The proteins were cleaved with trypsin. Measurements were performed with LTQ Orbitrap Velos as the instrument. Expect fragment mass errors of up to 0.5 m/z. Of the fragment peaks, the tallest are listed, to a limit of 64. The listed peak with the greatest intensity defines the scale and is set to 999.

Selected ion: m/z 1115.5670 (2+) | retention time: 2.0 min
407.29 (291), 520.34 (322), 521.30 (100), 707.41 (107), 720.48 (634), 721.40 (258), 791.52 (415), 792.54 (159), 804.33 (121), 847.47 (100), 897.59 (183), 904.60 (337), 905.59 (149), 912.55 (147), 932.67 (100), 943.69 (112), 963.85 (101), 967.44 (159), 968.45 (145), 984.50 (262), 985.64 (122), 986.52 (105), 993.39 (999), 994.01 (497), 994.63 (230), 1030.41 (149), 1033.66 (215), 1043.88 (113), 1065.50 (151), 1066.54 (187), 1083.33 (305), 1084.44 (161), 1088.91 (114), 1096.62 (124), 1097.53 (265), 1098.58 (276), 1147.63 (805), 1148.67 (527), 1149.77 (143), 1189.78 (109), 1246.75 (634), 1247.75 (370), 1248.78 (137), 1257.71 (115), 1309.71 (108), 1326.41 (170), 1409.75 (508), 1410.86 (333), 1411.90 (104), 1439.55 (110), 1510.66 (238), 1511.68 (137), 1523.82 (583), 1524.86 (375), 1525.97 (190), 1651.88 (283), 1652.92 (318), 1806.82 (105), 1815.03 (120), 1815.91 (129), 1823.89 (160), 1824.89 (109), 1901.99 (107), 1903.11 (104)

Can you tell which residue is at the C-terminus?
Residue: lysine (K).

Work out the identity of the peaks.
ion	m/z
y3 +FLK	407.29
y4 +L	520.34
y6 +SL	720.48
y7 +A	791.52
y8 +L	904.60
y9 +E	1033.66
y10 +N	1147.63
y11 +V	1246.75
y12 +Y	1409.75
y13 +N	1523.82
y14 +Q	1651.88
y15 +Y	1815.03
y16 +S	1901.99
b7	707.41
b9 +NY	984.50
b10 +V	1083.33
b13 +NEL	1439.55
b14 +A	1510.66
b17 +SLL	1823.89
b8-NH3	804.33
b9-NH3	967.44
b10-H2O	1065.50
b10-NH3	1066.54
b17-NH3	1806.82
y4+i	521.30
y6+i	721.40
y7+i	792.54
y8+i	905.59
b9+i	985.64
b10+i	1084.44
y10+i	1148.67
y11+i	1247.75
y12+i	1410.86
b14+i	1511.68
y13+i	1524.86
y14+i	1652.92
y15+i	1815.91
b17+i	1824.89
y16+i	1903.11

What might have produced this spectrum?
{"DGGVSYQNYVNELASLLFLK": "99%"}

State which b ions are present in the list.
b7, b9, b10, b13, b14 and b17.

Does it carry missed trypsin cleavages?
None were missed.